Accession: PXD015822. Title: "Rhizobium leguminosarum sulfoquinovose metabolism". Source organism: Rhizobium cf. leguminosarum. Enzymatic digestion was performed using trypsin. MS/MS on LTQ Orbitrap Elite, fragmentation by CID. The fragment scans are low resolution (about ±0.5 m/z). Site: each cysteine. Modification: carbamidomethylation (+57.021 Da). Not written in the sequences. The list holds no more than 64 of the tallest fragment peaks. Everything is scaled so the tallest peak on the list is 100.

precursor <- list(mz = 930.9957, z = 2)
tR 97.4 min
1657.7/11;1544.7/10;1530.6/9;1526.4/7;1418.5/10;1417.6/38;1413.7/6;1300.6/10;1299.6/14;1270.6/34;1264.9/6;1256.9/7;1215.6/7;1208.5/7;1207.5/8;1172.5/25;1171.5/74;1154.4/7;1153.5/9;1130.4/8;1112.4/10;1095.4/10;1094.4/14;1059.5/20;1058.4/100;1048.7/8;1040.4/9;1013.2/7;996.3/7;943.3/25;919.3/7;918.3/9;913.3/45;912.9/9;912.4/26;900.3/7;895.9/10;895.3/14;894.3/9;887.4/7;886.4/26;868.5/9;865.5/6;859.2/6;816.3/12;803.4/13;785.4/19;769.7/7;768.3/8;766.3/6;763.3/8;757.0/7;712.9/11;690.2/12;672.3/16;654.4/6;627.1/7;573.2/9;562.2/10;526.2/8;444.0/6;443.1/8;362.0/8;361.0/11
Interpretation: TQTIFVLN[Deamidated]GPNLNMLGK, 99%
PTMs: deamidation on N8; Chemical formula: C83H137N21O25S; Explained intensity: 60%; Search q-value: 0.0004; Order not shown by the fragments: T1-Q2, P10-L12, G16-K17
Fragment annotation: y5 = 562.2, b5-H2O = 573.2, b6-H2O = 672.3, b6 = 690.2, b7-H2O = 785.4, b7 = 803.4, y15^2 = 816.3, y8 = 886.4, y8 iso1 = 887.4, b8-H2O = 900.3, b8 = 918.3, y9 = 943.3, y10-H2O = 1040.4, y10 = 1058.4, y10 iso1 = 1059.5, y11-H2O = 1153.5, y11 = 1171.5, y11 iso1 = 1172.5, y12 = 1270.6, b12 = 1299.6, b12 iso1 = 1300.6, b13 = 1413.7, y13 = 1417.6, y13 iso1 = 1418.5, y14 = 1530.6, b14 = 1544.7, b15 = 1657.7